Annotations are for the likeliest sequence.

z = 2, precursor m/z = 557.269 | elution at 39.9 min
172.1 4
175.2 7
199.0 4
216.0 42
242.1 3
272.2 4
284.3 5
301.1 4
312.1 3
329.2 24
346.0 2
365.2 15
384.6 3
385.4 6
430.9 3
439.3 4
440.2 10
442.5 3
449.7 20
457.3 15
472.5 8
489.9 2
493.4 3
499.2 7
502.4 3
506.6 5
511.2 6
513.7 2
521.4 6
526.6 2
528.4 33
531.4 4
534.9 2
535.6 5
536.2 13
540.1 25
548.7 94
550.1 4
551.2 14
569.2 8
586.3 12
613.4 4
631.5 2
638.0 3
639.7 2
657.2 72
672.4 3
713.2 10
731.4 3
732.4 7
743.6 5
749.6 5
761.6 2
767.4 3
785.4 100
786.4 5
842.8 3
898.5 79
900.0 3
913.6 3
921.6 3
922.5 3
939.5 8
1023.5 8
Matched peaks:
175.2  y1 +R
365.2  y2 +W(kyn)
528.4  y3 +Y
657.2  y4 +E
785.4  y5 +Q
898.5  y6 +I
449.7  y6++
216.0  b2 +TN
457.3  b4 +IQ
586.3  b5 +E
939.5  b7 +YW(kyn)
767.4  y5-H2O
312.1  b3-NH3
439.3  b4-H2O
440.2  b4-NH3
731.4  b6-H2O
732.4  b6-NH3
921.6  b7-H2O
922.5  b7-NH3
329.2  b3 or y4++
548.7  precursor-H2O++
786.4  y5 isotope
Candidates:
1. TNIQEYW(kyn)R	0.90
Modifications: oxidation to kynurenine on W7
Molecular formula: C49H72N14O16
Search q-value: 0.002
Observed mass: 1112.523 Da

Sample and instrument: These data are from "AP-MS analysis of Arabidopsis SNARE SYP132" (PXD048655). The biological material was derived from Arabidopsis thaliana. Sample details: material: plasma membrane fraction, GFP-trap co-immunoprecipitate. The protein sample was treated with trypsin for digestion. Precursors were fragmented using CID; instrument: LTQ Orbitrap Elite. Fragment m/z values are accurate only to about 0.5.